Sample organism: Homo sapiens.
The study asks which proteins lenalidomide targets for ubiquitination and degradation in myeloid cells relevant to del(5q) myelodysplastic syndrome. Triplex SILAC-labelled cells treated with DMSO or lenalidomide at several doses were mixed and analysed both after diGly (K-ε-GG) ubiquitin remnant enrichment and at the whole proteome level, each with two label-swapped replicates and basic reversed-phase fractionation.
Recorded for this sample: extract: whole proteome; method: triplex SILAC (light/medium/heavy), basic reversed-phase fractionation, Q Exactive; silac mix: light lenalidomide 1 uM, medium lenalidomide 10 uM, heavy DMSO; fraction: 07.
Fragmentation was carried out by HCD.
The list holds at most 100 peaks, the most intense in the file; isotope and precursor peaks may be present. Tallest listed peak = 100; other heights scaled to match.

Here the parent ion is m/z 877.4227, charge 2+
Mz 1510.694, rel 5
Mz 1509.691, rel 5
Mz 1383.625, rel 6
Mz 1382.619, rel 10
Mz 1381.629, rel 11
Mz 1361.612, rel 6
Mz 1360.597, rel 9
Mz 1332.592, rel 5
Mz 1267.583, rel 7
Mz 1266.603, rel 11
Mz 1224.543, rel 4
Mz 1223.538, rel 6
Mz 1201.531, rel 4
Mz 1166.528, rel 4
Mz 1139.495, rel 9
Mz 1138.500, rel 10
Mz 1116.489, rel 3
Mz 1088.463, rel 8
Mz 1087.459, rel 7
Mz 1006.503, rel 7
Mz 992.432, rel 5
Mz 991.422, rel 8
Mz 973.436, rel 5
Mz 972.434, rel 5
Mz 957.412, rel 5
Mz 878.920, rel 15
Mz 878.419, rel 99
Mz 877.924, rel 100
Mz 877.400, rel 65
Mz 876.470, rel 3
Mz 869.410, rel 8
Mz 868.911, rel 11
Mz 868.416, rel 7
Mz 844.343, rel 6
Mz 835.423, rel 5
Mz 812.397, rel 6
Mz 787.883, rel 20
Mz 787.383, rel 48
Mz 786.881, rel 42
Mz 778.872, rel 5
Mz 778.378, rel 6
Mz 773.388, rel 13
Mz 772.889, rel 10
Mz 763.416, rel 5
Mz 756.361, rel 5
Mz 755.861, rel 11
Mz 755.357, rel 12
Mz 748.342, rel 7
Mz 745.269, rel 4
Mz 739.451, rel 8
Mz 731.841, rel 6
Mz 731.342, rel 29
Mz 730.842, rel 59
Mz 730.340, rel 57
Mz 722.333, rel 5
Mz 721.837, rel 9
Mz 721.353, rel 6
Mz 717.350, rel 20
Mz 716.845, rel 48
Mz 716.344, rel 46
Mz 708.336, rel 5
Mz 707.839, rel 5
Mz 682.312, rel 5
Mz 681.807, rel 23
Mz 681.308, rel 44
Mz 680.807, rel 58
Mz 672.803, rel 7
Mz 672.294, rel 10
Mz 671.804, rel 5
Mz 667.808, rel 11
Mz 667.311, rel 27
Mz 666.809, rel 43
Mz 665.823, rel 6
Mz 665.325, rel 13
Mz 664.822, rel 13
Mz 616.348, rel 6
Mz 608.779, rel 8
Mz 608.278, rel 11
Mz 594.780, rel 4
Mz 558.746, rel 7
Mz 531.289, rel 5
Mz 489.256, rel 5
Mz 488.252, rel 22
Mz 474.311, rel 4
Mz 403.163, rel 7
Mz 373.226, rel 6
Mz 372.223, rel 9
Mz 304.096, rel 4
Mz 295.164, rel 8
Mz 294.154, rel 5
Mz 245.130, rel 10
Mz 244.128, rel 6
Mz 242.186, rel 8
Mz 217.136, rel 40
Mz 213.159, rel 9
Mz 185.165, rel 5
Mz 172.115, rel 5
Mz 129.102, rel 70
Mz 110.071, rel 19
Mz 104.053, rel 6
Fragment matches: 104.053 [imm M], 110.071 [imm H], 185.165 [internal VL-CO], 213.159 [internal VL], 217.136 [a2], 242.186 [internal LK], 244.128 [internal KD], 245.130 [b2], 294.154 [internal GHV], 295.164 [y2], 372.223 [internal KDK], 488.252 [b4], 489.256 [b4 isotope], 531.289 [y4], 616.348 [b5], 671.804 [b11-H2O^2+], 672.294 [b11-NH3^2+], 680.807 [b11^2+], 681.308 [b11^2+ isotope], 681.807 [b11^2+ 2nd isotope], 682.312 [b11^2+ 3rd isotope], 721.837 [b12-NH3^2+], 722.333 [b12-NH3^2+ isotope], 730.340 [b12^2+], 730.842 [b12^2+ isotope], 731.342 [b12^2+ 2nd isotope], 731.841 [b12^2+ 3rd isotope], 748.342 [y6], 755.357 [y12^2+], 755.861 [y12^2+ isotope], 756.361 [y12^2+ 2nd isotope], 763.416 [b6], 778.378 [b13-NH3^2+], 786.881 [b13^2+], 787.383 [b13^2+ isotope], 787.883 [b13^2+ 2nd isotope], 868.416 [parent-H2O^2+], 868.911 [parent-NH3^2+], 869.410 [parent-NH3^2+ isotope], 991.422 [y8], 992.432 [y8 isotope], 1006.503 [b8], 1138.500 [y9], 1139.495 [y9 isotope], 1166.528 [b9], 1223.538 [b10], 1224.543 [b10 isotope], 1266.603 [y10], 1360.597 [b11], 1361.612 [b11 isotope], 1381.629 [y11], 1509.691 [y12], 1510.694 [y12 isotope]
Best hit: MLKDKFNEC[+57.0215]GHVLY
Reliability: 0.99
Molecular formula: C78H120N20O22S2
Monoisotopic mass: 1752.8327 Da
Backbone bonds with an ion: 11 of 13
Protein's organism: Homo sapiens
Neutral mass: 1752.831 Da
Order not fixed by the main ion series: M1-L2, N7-E8